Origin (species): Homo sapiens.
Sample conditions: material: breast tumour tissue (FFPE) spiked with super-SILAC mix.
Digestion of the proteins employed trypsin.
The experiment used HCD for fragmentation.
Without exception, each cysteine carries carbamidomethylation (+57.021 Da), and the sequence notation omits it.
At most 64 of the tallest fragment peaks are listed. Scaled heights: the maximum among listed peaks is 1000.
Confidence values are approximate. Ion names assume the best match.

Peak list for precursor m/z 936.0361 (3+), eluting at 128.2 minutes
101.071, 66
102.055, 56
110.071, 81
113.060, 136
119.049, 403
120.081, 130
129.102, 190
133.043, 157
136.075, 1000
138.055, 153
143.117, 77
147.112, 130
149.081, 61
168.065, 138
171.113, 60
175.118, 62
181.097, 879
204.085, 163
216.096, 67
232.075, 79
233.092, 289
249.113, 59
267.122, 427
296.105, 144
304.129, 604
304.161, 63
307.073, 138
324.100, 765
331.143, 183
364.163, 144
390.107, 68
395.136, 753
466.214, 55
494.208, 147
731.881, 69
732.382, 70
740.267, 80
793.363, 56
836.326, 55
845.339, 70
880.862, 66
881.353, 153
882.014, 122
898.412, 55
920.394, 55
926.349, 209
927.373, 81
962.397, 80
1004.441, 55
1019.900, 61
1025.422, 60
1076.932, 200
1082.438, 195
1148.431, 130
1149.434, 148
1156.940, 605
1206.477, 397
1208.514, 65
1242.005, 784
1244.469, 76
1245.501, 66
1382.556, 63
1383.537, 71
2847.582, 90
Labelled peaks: 136.075: Imm-Y; 1242.005: y(21)(2+); 324.100: b(2); 395.136: b(3); 1156.940: y(19)(2+); 1206.477: y(20)(2+); 926.349: y(7); 1076.932: y(18)(2+); 1082.438: y(9); 129.102: y(1)-H2O; 331.143: int CAV; 133.043: Imm-C(cam); 494.208: b(4); 364.163: y(3); 296.105: a(2); 1148.431: b(19)-H2O(2+); 147.112: y(1); 110.071: Imm-H; 740.267: y(6); 962.397: y(16)(2+); 232.075: int CA; 143.117: int AV-CO; 845.339: y(14)(2+); 390.107: int CND; 216.096: int ASG; 1245.501: y(10); 880.862: y(15)(2+); 1382.556: y(11); 1019.900: y(17)(2+); 171.113: int AV; 1025.422: y(8); 102.055: Imm-E; 836.326: y(14)-H2O(2+); 466.214: a(4)
Rank 1: YCAVCNDYASGYHYGVWSCEGCK
Probability: 99%
Elemental formula: C120H164N32O39S4; Monoisotopic mass: 2805.0716 Da; Precursor error: +5.3 ppm; Matched intensity: 60%; Backbone bonds with an ion: 16 of 22